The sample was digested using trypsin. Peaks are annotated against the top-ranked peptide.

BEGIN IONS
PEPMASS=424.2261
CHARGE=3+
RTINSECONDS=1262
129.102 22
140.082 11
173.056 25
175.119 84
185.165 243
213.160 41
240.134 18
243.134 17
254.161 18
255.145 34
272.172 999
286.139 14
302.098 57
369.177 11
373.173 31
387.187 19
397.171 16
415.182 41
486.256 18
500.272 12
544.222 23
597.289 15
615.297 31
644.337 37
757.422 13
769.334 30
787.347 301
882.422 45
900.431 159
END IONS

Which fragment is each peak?
int GD at 173.06; y1 at 175.12; a2 at 185.17; b2 at 213.16; int EI at 243.13; y2-H2O at 254.16; y2-NH3 at 255.15; y2 at 272.17; int LGD at 286.14; int GDE at 302.10; int EKD at 373.17; int LGDE at 415.18; int IEKD at 486.26; int EIEK at 500.27; y5 at 644.34; y6 at 757.42

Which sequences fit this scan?
#1 VLGDEIEKDPR	99%